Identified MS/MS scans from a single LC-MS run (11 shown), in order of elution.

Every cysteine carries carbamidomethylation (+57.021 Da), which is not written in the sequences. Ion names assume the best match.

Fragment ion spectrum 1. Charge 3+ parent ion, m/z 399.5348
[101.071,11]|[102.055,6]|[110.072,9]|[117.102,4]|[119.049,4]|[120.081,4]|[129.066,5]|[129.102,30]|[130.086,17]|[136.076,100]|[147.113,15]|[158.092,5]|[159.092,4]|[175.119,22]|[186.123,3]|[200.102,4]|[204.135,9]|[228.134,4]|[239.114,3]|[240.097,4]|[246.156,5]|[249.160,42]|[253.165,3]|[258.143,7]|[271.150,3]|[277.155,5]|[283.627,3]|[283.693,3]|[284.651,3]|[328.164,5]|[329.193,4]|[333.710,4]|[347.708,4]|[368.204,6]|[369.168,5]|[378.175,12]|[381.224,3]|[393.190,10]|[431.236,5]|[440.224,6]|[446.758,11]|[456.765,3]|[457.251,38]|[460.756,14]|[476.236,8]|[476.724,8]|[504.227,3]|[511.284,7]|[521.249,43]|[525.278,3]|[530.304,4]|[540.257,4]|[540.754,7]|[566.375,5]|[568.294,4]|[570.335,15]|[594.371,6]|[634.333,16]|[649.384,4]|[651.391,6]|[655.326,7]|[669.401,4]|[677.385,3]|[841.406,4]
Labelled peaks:
- 175.119: y1 +R
- 431.236: y3 +QQ
- 568.294: y4 +H
- 284.651: y4²⁺
- 655.326: y5 +S
- 328.164: y5²⁺
- 841.406: y6 +W
- 228.134: b2 +VQ
- 158.092: y1-NH3
- 476.724: y7-NH3²⁺
- 540.257: y8-H2O²⁺
- 540.754: y8-NH3²⁺
- 101.071: imm(Q)
- 110.072: imm(H)
- 159.092: imm(W)
Match: VQQWSHQQR (prob. 0.99)
Elemental formula: C51H77N19O15; Monoisotopic mass: 1195.5847 Da; Mass error: -1.7 ppm; Bonds covered: 6 of 8; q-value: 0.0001

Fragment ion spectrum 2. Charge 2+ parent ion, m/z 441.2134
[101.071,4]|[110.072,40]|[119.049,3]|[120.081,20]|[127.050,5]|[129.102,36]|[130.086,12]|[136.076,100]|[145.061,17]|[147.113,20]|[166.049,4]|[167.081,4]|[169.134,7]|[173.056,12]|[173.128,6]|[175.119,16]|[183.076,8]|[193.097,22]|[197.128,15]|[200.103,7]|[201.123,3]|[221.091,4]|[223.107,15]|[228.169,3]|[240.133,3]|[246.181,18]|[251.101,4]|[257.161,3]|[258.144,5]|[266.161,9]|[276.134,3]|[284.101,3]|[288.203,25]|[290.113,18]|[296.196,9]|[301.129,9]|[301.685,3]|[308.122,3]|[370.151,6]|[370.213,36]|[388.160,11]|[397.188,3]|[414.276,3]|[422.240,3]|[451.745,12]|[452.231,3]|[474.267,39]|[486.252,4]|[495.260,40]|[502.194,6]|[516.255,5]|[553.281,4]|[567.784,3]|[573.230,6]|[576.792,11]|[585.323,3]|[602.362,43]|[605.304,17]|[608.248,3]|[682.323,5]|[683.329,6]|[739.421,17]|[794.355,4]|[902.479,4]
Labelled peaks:
- 147.113: y1 +K
- 422.240: y3 +FQ
- 553.281: y4 +M
- 682.323: y5 +E
- 200.103: b2 +AQ
- 129.102: y1-H2O
- 130.086: y1-NH3
- 257.161: y2-H2O
- 258.144: y2-NH3
- 183.076: b2-NH3
- 101.071: imm(Q)
- 120.081: imm(F)
Match: AQEMFQK (prob. 0.90)
Elemental formula: C38H60N10O12S; Monoisotopic mass: 880.4113 Da; Mass error: +1.1 ppm; Bonds covered: 4 of 6; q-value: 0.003

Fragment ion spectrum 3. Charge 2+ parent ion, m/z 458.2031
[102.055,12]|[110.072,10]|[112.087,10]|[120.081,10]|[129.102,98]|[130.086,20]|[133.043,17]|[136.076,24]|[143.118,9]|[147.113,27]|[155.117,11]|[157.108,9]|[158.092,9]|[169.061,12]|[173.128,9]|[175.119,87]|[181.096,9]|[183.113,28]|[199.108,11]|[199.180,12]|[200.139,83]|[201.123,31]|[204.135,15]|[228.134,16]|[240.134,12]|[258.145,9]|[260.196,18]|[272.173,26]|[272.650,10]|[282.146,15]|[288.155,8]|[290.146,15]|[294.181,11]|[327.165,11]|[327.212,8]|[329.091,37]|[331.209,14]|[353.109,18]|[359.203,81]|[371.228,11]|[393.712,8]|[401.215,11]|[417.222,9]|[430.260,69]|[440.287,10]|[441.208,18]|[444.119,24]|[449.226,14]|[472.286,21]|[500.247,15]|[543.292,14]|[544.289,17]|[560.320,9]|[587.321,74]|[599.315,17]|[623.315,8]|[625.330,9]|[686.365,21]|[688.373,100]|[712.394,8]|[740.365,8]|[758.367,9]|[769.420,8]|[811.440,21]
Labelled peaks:
- 175.119: y1 +R
- 272.173: y2 +P
- 359.203: y3 +S
- 472.286: y4 +I
- 587.321: y5 +D
- 169.061: b2 +[Gln->pyro-Glu]-QG
- 329.091: b3 +C
- 444.119: b4 +D
- 157.108: y1-H2O
- 158.092: y1-NH3
- 228.134: y4-NH3²⁺
- 112.087: imm(R-NH3)
- 133.043: imm(C(cam))
Match: [Gln->pyro-Glu]-QGCDISPR (prob. 0.99)
Elemental formula: C36H58N12O14S; Monoisotopic mass: 914.3916 Da; Mass error: +0.0 ppm; Bonds covered: 6 of 7; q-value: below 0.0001

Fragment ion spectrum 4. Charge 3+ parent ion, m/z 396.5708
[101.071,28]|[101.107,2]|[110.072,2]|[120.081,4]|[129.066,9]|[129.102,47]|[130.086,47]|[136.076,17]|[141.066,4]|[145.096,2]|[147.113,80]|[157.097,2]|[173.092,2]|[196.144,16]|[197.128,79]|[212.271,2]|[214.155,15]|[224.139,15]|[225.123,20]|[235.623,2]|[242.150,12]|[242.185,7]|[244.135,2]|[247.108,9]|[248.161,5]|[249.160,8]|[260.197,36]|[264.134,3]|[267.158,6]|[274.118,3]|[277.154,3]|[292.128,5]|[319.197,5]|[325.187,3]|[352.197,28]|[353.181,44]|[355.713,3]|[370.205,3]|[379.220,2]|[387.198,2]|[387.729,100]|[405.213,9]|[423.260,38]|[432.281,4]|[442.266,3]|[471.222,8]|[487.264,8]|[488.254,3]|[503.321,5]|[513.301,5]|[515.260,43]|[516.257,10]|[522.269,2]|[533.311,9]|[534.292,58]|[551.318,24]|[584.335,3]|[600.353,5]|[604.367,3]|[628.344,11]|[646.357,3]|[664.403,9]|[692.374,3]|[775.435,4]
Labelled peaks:
- 147.113: y1 +K
- 248.161: y2 +T
- 319.197: y3 +A
- 432.281: y4 +L
- 503.321: y5 +A
- 604.367: y6 +T
- 242.185: b2 +KL
- 442.266: b4 +EA
- 513.301: b5 +A
- 584.335: b6 +A
- 129.102: y1-H2O
- 130.086: y1-NH3
- 370.205: b8-NH3²⁺
- 101.107: a1
Match: KLEAAATALATK (prob. 0.99)
Elemental formula: C52H94N14O17; Monoisotopic mass: 1186.6921 Da; Mass error: -1.3 ppm; Bonds covered: 9 of 11; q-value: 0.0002

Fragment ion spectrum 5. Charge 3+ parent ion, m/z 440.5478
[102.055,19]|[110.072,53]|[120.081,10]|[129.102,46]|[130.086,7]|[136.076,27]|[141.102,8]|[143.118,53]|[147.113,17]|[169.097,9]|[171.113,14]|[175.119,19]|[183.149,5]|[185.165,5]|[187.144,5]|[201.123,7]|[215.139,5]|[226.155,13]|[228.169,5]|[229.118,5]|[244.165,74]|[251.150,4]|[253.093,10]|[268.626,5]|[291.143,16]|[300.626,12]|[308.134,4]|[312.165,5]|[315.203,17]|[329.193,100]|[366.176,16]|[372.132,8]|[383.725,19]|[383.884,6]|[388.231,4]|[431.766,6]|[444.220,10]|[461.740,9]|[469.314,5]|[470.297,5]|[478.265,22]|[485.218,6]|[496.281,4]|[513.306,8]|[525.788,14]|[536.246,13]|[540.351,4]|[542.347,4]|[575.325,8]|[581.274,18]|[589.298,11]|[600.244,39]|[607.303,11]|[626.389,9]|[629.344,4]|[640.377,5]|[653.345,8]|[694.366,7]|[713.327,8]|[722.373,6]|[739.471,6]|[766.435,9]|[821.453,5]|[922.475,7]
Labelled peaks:
- 147.113: y1 +K
- 244.165: y2 +P
- 315.203: y3 +A
- 478.265: y4 +Y
- 607.303: y5 +E
- 372.132: b3 +SM[Oxidation]H
- 485.218: b4 +L
- 600.244: b5 +D
- 300.626: b5²⁺
- 713.327: b6 +I
- 129.102: y1-H2O
- 130.086: y1-NH3
- 226.155: y2-H2O
- 589.298: y5-H2O
- 308.134: b3-CH4SO
- 536.246: b5-CH4SO
- 366.176: HLD internal
- 102.055: imm(E)
- 110.072: imm(H)
- 136.076: imm(Y)
Match: SM[Oxidation]HLDIEYAPK (prob. 0.99)
Elemental formula: C58H90N14O19S; Monoisotopic mass: 1318.6227 Da; Mass error: -0.9 ppm; Bonds covered: 8 of 10; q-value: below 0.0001
Likely co-fragmented peptide: GIVKDIIHDPGR, 3+, precursor 440.59. Ions: b2 171.113, y1 175.119, y3 329.193, y4 444.220, b5 513.306, y5 581.274, b6 626.389, y6 694.366, b7 739.471, y8 922.475

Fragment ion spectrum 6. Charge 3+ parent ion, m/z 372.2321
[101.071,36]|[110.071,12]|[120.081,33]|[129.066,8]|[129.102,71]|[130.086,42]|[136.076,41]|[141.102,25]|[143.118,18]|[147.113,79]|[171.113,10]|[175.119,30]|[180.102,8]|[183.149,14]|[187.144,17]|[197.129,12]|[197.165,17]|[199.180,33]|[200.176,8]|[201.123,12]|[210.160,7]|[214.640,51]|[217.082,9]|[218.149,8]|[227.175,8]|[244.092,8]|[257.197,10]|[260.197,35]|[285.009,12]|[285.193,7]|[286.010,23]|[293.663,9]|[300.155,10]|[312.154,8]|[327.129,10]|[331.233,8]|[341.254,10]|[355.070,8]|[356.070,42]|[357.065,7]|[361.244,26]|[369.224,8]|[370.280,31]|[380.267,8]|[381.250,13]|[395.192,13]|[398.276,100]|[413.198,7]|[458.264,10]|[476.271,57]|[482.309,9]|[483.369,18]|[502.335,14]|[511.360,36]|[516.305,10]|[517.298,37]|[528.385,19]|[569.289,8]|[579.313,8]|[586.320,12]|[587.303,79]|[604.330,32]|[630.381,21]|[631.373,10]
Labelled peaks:
- 147.113: y1 +K
- 260.197: y2 +I
- 361.244: y3 +T
- 476.271: y4 +D
- 604.330: y5 +Q
- 341.254: b3 +KVL
- 398.276: b4 +G
- 511.360: b5 +L
- 129.102: y1-H2O
- 130.086: y1-NH3
- 458.264: y4-H2O
- 586.320: y5-H2O
- 587.303: y5-NH3
- 293.663: y5-H2O²⁺
- 210.160: b2-H2O
- 380.267: b4-H2O
- 381.250: b4-NH3
- 200.176: a2
- 370.280: a4
- 143.118: LG-CO internal
- 171.113: LG internal
- 217.082: DT internal
- 244.092: QD internal
- 101.071: imm(Q)
Match: KVLGLQDTIK (prob. 0.99)
Elemental formula: C50H91N13O15; Monoisotopic mass: 1113.6758 Da; Mass error: -1.2 ppm; Bonds covered: 7 of 9; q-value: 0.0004

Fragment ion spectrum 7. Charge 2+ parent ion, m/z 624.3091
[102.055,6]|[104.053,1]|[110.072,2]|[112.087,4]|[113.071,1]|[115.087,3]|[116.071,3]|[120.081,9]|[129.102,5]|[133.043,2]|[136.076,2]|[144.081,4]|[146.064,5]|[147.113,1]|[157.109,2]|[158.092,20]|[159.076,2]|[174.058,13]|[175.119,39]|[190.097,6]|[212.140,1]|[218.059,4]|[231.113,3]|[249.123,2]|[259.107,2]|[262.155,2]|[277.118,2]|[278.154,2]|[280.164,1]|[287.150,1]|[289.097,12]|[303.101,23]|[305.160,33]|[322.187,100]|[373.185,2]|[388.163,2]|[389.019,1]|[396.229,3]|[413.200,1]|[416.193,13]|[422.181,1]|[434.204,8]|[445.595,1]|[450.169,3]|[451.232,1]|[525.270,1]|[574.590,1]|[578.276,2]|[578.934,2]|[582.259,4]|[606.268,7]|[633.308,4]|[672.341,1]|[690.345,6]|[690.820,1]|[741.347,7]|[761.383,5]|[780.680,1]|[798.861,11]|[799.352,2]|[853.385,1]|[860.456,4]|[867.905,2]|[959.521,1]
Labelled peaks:
- 147.113: y1 +K
- 278.154: y2 +M
- 690.345: y6
- 761.383: y7 +A
- 860.456: y8 +V
- 959.521: y9 +V
- 218.059: b2 +CG
- 289.097: b3 +A
- 388.163: b4 +V
- 129.102: y1-H2O
- 672.341: y6-H2O
- 133.043: a1
- 104.053: imm(M)
Match: CGAVVAPISDMK (prob. 0.90)
Elemental formula: C52H90N14O17S2; Monoisotopic mass: 1246.6050 Da; Mass error: -1.1 ppm; Bonds covered: 7 of 11; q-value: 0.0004

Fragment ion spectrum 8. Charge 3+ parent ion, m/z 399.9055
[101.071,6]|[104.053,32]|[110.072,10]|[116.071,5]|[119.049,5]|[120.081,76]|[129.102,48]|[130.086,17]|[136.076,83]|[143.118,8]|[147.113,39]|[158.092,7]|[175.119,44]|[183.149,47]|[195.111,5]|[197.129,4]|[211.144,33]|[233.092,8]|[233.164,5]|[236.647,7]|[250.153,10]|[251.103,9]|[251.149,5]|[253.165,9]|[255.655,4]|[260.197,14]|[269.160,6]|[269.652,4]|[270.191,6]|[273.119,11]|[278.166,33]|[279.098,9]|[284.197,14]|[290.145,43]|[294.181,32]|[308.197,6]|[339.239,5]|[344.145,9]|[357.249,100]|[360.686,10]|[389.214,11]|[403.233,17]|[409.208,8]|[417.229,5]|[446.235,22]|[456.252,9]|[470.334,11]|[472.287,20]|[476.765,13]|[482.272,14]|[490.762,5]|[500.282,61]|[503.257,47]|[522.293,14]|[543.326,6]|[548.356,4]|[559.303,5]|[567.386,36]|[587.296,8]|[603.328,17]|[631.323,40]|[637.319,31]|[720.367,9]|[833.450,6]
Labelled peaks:
- 147.113: y1 +K
- 260.197: y2 +L
- 357.249: y3 +P
- 470.334: y4 +L
- 567.386: y5 +P
- 284.197: y5²⁺
- 270.191: b2 +LR
- 500.282: b4 +ET
- 631.323: b5 +M
- 129.102: y1-H2O
- 130.086: y1-NH3
- 339.239: y3-H2O
- 456.252: y8-NH3²⁺
- 253.165: b2-NH3
- 482.272: b4-H2O
- 472.287: a4
- 603.328: a5
- 308.197: PLP internal
- 104.053: imm(M)
Match: LRETMPLPLK (prob. 0.99)
Elemental formula: C54H96N14O14S; Monoisotopic mass: 1196.6951 Da; Mass error: -0.4 ppm; Bonds covered: 7 of 9; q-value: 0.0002

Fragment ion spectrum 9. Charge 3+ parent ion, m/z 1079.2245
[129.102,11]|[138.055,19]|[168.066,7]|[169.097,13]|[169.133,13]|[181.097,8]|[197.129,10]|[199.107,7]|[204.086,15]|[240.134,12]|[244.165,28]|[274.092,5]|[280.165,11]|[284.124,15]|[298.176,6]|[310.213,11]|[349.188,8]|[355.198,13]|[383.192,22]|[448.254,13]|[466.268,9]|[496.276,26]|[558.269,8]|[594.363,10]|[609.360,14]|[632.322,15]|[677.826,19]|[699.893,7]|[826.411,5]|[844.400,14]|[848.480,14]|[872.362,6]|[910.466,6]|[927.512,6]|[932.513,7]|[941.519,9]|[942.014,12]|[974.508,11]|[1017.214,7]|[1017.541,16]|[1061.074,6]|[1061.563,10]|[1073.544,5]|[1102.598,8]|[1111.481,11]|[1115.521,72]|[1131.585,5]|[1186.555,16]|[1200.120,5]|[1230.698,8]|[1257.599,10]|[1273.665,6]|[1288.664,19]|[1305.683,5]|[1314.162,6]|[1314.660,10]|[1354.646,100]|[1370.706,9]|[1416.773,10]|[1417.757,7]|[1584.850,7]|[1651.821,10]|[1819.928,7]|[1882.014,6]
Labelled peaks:
- 244.165: y2 +PK
- 632.322: y6
- 844.400: y8 +PD
- 1115.521: y11 +PSS
- 558.269: y11²⁺
- 1186.555: y12 +A
- 1257.599: y13 +A
- 1354.646: y14 +P
- 677.826: y14²⁺
- 1651.821: y17 +PTV
- 826.411: y17²⁺
- 1819.928: y19 +PA
- 910.466: y19²⁺
- 1131.585: y23²⁺
- 1200.120: y24²⁺ +H
- 1314.162: y26²⁺ +NN
- 1370.706: y27²⁺ +L
- 284.124: b3 +ADP
- 383.192: b4 +V
- 496.276: b5 +L
- 609.360: b6 +L
- 974.508: b9 +NNH
- 1288.664: b12 +SNL
- 1416.773: b13 +K
- 1584.850: b15 +PA
- 1882.014: b18 +PTV
- 941.519: b18²⁺
- 1061.074: b21²⁺ +PAA
- 129.102: y1-H2O
- 355.198: y3-H2O
- 932.513: b18-H2O²⁺
- 1073.544: prec-NH3³⁺
- 169.097: PA internal
- 169.133: PV-CO internal
- 181.097: PT-H2O internal
- 197.129: PV internal
- 199.107: PT internal
- 240.134: PAA internal
- 280.165: PTV-H2O internal
- 298.176: PTV internal
- 310.213: PVL internal
- 466.268: PAPTV internal
- 942.014: b18²⁺ iso1
- 1314.660: y26²⁺ iso1
Match: ADPVLLNNHSNLKPAPTVPAAPSSPDATSEPK (prob. 0.98)
Elemental formula: C141H227N39O48; Monoisotopic mass: 3234.6521 Da; Mass error: -0.1 ppm; Bonds covered: 16 of 31; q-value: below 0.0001

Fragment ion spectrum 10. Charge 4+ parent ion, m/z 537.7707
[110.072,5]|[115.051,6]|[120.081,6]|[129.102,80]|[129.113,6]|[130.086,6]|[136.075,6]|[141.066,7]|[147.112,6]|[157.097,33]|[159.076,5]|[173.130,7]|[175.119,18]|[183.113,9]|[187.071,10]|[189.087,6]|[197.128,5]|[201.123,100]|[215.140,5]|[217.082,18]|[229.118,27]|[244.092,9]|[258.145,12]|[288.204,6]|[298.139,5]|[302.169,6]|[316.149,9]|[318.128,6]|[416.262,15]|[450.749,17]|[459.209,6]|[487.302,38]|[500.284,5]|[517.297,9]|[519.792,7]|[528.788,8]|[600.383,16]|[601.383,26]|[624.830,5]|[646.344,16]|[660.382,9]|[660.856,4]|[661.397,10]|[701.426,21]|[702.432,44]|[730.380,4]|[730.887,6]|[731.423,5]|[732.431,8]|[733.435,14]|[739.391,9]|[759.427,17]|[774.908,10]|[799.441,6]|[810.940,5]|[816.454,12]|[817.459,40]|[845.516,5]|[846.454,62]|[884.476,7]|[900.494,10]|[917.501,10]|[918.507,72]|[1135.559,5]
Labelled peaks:
- 175.119: y1 +R
- 416.262: y3 +LQ
- 660.382: y5 +ML
- 884.476: y7 +SH
- 624.830: y10²⁺ +INH
- 739.391: y13²⁺ +GTA
- 774.908: y14²⁺ +A
- 187.071: b2 +AD
- 730.380: y13-H2O²⁺
- 159.076: a2
- 258.145: a3
- 110.072: imm(H)
- 129.113: imm(R)
- 730.887: y13-H2O²⁺ iso1
Match: ADVGGEAAGTAINHSHMLLQR (prob. 0.90)
Elemental formula: C89H146N30O30S; Monoisotopic mass: 2147.0542 Da; Mass error: -0.2 ppm; Bonds covered: 8 of 20; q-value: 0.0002
Likely co-fragmented peptide: GVTDTLAQIR, 2+, precursor 537.30. Ions: b2 157.097, y2 288.204, y4 487.302, y5 600.383, y6 701.426, y7 816.454, y8 917.501

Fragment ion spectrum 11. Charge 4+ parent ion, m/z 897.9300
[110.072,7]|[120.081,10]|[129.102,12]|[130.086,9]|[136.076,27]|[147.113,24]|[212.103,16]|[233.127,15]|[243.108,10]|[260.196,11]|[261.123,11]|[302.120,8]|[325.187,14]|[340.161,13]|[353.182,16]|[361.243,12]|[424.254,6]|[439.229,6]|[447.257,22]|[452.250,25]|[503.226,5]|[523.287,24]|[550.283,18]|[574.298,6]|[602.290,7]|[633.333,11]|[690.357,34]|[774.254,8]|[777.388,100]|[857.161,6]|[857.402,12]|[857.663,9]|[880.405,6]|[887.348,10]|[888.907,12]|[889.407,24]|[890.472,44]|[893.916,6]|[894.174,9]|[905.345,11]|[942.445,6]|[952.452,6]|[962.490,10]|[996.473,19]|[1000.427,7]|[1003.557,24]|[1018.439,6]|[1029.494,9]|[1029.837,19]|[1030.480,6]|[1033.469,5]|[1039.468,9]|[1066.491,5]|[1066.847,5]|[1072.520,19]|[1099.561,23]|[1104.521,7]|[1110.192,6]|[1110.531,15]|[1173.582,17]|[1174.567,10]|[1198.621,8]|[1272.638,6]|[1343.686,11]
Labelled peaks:
- 147.113: y1 +K
- 260.196: y2 +I
- 361.243: y3 +T
- 962.490: y8
- 1099.561: y9 +H
- 550.283: y9²⁺
- 1198.621: y10 +V
- 996.473: y24³⁺
- 1029.494: y25³⁺ +V
- 1110.192: y27³⁺ +NQ
- 857.161: y28⁴⁺ +P
- 261.123: b2 +YP
- 503.226: b4 +NQ
- 602.290: b5 +V
- 129.102: y1-H2O
- 130.086: y1-NH3
- 243.108: b2-H2O
- 233.127: a2
- 574.298: a5
- 340.161: PNQ internal
- 439.229: PNQV internal
- 110.072: imm(H)
- 120.081: imm(F)
- 136.076: imm(Y)
- 1029.837: y25³⁺ iso1
- 1110.531: y27³⁺ iso1
Match: YPNQVYYRPVDQYSNQNNFVHDCVNITIK (prob. 0.90)
Elemental formula: C160H234N44O49S; Monoisotopic mass: 3587.6892 Da; Mass error: +0.5 ppm; Bonds covered: 10 of 28; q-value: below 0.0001

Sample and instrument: The sample was sourced from Mus musculus. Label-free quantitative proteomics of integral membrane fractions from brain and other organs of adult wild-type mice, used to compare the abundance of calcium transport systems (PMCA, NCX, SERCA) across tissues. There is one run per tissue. Membrane preparations extracted with 100 mM Na2CO3 pH 11, pellets solubilized in ComplexioLyte91, short SDS-PAGE, in-gel tryptic digestion; nanoLC C18 reversed-phase, LTQ Orbitrap XL (also Q Exactive HF-X), label-free quantification. Cleavage enzyme: trypsin.